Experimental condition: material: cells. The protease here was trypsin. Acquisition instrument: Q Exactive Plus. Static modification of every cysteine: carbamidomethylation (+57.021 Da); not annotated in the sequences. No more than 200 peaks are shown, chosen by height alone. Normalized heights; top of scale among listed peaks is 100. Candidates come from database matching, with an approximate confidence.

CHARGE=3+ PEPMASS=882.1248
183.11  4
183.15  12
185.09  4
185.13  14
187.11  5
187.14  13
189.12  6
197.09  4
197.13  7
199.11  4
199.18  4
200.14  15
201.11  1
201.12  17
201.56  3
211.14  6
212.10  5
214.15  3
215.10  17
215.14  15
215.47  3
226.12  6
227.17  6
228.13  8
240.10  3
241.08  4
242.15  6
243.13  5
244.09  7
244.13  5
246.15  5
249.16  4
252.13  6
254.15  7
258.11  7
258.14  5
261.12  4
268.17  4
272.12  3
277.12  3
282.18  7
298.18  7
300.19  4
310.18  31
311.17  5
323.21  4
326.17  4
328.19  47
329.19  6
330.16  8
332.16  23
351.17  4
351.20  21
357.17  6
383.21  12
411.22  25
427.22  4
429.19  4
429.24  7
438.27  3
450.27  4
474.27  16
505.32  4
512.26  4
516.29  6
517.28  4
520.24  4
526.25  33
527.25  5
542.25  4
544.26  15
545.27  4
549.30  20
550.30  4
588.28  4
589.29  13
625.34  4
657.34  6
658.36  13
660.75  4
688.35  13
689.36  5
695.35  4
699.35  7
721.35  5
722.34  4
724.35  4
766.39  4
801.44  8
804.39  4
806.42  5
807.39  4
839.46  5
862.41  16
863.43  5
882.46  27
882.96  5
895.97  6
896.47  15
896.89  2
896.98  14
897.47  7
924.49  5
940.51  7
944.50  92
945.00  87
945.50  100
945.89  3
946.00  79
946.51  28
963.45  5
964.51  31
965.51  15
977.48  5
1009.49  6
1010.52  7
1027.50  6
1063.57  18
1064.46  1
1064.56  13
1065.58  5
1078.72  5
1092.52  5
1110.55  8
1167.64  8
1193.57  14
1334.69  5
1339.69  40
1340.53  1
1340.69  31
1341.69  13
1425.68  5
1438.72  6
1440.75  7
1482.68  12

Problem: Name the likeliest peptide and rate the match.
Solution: RLWQDYFTTVDGVVYLVDAIDR
P(correct): 90%

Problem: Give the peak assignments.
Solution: 474.27 -> y4 | 589.29 -> y5 | 688.35 -> y6 | 689.36 -> y6 iso1 | 699.35 -> b5 | 801.44 -> y7 | 862.41 -> b6 | 964.51 -> y8 | 965.51 -> y8 iso1 | 1009.49 -> b7 | 1063.57 -> y9 | 1092.52 -> b8-H2O | 1110.55 -> b8 | 1193.57 -> b9-H2O | 1334.69 -> y12 | 1425.68 -> b11 | 1482.68 -> b12

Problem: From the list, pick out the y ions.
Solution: y4, y5, y6, y7, y8, y9 and y12.

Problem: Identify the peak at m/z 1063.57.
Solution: The signal at m/z 1063.57 is annotated y9: the last 9 residues (VYLVDAIDR), charge 1+.

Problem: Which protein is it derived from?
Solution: Uncharacterized protein (Sar1a, B7FXX2), residues 79 to 100.

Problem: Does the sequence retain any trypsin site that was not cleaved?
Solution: The chain stayed uncut after R1, which makes 1.